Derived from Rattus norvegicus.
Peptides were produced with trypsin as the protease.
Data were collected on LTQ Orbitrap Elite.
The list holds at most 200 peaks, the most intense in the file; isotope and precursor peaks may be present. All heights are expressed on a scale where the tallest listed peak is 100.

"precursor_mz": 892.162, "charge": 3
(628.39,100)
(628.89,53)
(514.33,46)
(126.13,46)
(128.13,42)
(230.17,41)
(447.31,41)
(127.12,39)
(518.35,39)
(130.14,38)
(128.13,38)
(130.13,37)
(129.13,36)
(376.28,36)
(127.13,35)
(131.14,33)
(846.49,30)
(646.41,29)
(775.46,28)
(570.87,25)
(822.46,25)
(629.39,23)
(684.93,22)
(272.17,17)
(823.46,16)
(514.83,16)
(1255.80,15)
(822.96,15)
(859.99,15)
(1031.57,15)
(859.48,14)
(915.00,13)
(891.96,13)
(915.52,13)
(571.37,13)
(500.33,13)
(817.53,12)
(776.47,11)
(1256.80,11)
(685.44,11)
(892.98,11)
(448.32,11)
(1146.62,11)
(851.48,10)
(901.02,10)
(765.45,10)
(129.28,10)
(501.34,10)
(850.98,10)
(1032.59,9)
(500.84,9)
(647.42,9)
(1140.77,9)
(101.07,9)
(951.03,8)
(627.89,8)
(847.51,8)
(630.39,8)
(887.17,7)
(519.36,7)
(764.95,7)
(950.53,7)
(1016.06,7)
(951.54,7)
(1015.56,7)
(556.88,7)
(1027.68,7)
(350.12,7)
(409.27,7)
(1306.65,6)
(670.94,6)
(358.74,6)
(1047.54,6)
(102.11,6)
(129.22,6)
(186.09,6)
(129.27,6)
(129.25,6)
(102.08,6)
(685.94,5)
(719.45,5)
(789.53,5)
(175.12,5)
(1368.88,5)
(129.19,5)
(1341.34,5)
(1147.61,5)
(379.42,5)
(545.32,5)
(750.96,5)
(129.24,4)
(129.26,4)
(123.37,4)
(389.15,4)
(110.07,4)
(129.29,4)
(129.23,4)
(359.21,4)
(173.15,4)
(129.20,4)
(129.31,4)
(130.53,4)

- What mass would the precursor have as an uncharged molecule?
  It comes to 2673.464 Da, via (m/z − 1.00728) × 3.

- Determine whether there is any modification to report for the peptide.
  Yes, it is modified: a TMT 6/10/11-plex tag on the N-terminus, a TMT 6/10/11-plex tag on K2, carbamidomethylation on C9 and a TMT 6/10/11-plex tag on K18.

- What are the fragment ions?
  - 376.28: y1 +K[TMT6plex]
- 447.31: y2 +A
- 518.35: y3 +A
- 646.41: y4 +Q
- 775.46: y5 +E
- 846.49: y6 +A
- 1031.57: y8 +GQ
- 359.21: b1 +[TMT6plex]-E
- 358.74: b2++ +K[TMT6plex]
- 817.53: b3 +T
- 409.27: b3++
- 514.33: b5++ +PL
- 570.87: b6++ +I
- 628.39: b7++ +D
- 684.93: b8++ +L
- 764.95: b9++ +C[Carbamidomethyl]
- 822.46: b10++ +D
- 850.98: b11++ +G
- 915.00: b12++ +Q
- 950.53: b13++ +A
- 789.53: a3
- 186.09: int. GQ
- 389.15: int. DLC[Carbamidomethyl]
- 101.07: imm. Q
- 230.17: whole tag
- 126.13: tag reporter
- 127.12: tag reporter
- 127.13: tag reporter
- 128.13: tag reporter
- 128.13: tag reporter
- 129.13: tag reporter
- 130.13: tag reporter
- 130.14: tag reporter
- 131.14: tag reporter
- 448.32: y2 M+1
- 514.83: b5++ M+1
- 571.37: b6++ M+1
- 628.89: b7++ M+1
- 629.39: b7++ M+2
- 647.42: y4 M+1
- 765.45: b9++ M+1
- 776.47: y5 M+1
- 822.96: b10++ M+1
- 823.46: b10++ M+2
- 851.48: b11++ M+1
- 951.03: b13++ M+1
- 951.54: b13++ M+2

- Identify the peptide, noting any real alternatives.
  [TMT6plex]-EK[TMT6plex]TPLIDLC[Carbamidomethyl]DGQAEQAAK[TMT6plex] [firm, 99%]

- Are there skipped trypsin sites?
  Yes; the enzyme missed 1, after K2.